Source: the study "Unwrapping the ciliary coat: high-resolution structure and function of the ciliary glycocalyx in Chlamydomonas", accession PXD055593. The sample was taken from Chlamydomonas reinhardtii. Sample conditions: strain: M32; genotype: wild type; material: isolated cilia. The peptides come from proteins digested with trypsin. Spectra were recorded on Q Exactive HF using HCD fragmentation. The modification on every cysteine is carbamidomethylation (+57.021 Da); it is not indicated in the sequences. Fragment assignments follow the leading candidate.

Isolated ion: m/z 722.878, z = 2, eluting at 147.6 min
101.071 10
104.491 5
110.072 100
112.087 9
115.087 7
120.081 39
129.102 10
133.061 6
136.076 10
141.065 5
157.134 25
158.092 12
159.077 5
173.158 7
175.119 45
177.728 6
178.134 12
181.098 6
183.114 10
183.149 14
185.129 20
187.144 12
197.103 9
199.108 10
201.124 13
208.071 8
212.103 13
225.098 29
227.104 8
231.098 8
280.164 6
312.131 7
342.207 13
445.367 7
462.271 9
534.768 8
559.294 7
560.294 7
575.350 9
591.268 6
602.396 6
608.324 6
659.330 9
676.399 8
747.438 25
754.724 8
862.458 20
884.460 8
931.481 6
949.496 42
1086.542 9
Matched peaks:
immonium H: 110.07
immonium R-NH3: 112.09
internal AS-H2O: 141.07
a2: 157.13
y1-NH3: 158.09
internal AS: 159.08
y1: 175.12
internal LS-H2O: 183.11
b2: 185.13
internal SH-CO: 197.10
internal LS: 201.12
internal SH: 225.10
internal SSH: 312.13
y4: 462.27
y5: 575.35
y6: 676.40
y7: 747.44
y8: 862.46
y9-H2O: 931.48
y9: 949.50
y10: 1086.54
Peptide call: LASSHSDATLSSLR 0.99
Mods: none; Molecular formula: C59H101N19O23; Explained intensity: 59%; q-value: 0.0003; Protein: Flagellar radial spoke protein 2 (RSP2, Q6UBQ3); Protein positions: 471-484; Taxon: Chlamydomonas reinhardtii; Measured neutral mass: 1443.741 Da; Peptide ends: one end was not made by the enzyme; Order not shown by the fragments: L1-A2, S11-L13